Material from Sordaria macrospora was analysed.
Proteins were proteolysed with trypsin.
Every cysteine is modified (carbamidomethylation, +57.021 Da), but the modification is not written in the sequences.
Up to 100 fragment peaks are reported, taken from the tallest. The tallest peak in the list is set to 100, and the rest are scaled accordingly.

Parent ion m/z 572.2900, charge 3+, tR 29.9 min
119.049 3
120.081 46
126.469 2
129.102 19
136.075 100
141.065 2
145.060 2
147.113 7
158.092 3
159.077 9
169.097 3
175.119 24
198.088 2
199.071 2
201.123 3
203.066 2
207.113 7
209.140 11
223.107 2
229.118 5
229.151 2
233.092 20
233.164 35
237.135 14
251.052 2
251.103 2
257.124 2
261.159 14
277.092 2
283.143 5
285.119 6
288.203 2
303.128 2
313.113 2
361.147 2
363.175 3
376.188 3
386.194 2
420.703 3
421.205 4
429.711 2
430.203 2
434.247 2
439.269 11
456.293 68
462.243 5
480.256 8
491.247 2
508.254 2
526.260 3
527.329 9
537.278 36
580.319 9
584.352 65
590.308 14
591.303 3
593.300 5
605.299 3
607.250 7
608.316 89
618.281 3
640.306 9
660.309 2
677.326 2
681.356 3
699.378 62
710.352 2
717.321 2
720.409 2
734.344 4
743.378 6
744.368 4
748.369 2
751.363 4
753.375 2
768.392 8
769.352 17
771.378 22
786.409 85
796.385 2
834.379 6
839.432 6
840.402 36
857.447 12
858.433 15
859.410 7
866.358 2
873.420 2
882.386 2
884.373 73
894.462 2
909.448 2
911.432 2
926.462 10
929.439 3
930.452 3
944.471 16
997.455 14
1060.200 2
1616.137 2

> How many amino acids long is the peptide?
A total of 18 residues.

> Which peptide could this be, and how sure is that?
HVGSVGAYSASN[Deamidated]GAPAIR
Conf.: near certain, 99%

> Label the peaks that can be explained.
Y immonium = 136.075, int(SA-H2O) = 141.065, int(GS) = 145.060, y1-NH3 = 158.092, int(SA) = 159.077, int(AP) = 169.097, y1 = 175.119, int(SN[Deamidated]) = 203.066, a2 = 209.140, int(YS-CO) = 223.107, int(YS-H2O) = 233.092, b2 = 237.135, int(YS) = 251.103, y2 = 288.203, b4-H2O = 363.175, b8++ = 386.194, b9-H2O++ = 420.703, b9++ = 429.711, y4-NH3 = 439.269, y4 = 456.293, b5-H2O = 462.243, b5 = 480.256, y5 = 527.329, b6 = 537.278, a7 = 580.319, y6 = 584.352, b7-H2O = 590.308, b7 = 608.316, y7 = 699.378, a8 = 743.378, b8-H2O = 753.375, y8-H2O = 768.392, b8 = 771.378, y8 = 786.409, y9-H2O = 839.432, b9-H2O = 840.402, y9 = 857.447, b10-H2O = 911.432, y10-H2O = 926.462, b10 = 929.439, y10 = 944.471

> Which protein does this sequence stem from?
Glutamate pyruvate transaminase (SMACR_06144, A0A8S8ZJI5), residues 110 to 127.

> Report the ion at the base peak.
m/z 136.075 is labelled Y immonium, which refers to the immonium ion of tyrosine.

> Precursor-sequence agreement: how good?
Theoretical m/z 572.2884; mass error +2.8 ppm.

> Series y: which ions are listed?
y1, y2, y4, y5, y6, y7, y8, y9 and y10.